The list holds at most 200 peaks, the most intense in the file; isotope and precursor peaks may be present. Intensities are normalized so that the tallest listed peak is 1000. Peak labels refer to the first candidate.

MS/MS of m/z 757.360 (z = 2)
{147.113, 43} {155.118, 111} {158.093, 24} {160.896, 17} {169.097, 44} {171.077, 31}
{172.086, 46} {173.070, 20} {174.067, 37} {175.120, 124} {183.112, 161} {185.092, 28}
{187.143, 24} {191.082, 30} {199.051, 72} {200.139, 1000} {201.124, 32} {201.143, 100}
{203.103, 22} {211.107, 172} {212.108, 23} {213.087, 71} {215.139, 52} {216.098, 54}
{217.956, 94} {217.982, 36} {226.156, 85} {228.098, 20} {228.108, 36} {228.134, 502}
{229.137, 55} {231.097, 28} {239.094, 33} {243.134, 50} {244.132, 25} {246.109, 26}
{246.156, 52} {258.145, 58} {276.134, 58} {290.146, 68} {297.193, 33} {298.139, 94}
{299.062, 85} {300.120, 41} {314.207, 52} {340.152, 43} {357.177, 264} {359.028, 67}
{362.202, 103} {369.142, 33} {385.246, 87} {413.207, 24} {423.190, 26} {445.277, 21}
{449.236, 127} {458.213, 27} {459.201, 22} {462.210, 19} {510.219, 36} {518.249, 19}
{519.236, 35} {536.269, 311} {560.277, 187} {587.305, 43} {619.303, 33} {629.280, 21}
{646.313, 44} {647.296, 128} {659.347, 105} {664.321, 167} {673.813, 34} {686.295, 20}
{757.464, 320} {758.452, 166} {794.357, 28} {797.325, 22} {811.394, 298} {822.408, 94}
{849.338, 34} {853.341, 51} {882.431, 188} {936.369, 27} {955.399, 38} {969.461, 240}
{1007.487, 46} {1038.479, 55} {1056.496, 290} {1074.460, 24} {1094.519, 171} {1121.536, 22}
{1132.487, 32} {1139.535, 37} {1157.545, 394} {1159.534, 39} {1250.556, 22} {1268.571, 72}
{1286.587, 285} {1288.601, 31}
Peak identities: 147.113 -> y1, 362.202 -> y3, 449.236 -> y4, 536.269 -> y5, 664.321 -> y6, 811.394 -> y7, 882.431 -> y8, 969.461 -> y9, 1056.496 -> y10, 1157.545 -> y11, 1286.587 -> y12, 228.134 -> b2, 357.177 -> b3, 258.145 -> y2-NH3, 519.236 -> y5-NH3, 646.313 -> y6-H2O, 647.296 -> y6-NH3, 1038.479 -> y10-H2O, 1139.535 -> y11-H2O, 1268.571 -> y12-H2O, 211.107 -> b2-NH3, 340.152 -> b3-NH3, 686.295 -> b7-NH3, 200.139 -> a2, 203.103 -> int(ET-CO), 213.087 -> int(ET-H2O), 215.139 -> int(LE-CO), 216.098 -> int(QS), 228.098 -> int(SSA-H2O), 231.097 -> int(ET), 243.134 -> int(LE), 246.109 -> int(SSA), 276.134 -> int(FQ), 201.143 -> a2 isotope, 212.108 -> b2-NH3 isotope, 229.137 -> b2 isotope
Best hit: NLETSSAFQSSSQK
Confidence: high, 99%
PTMs: none
Chemical formula: C62H100N18O26
Theoretical neutral mass: 1512.7056 Da
Intensity explained: 61%
Cleavages seen: 11 of 13
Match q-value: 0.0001

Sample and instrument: The sample was obtained from Homo sapiens. Recorded for this sample: material: cells; extract: streptavidin pull-down of biotinylated proteins. Cleavage enzyme: trypsin. Spectra were acquired on Q Exactive HF. The software merged each recognised isotope cluster into one peak at charge 1.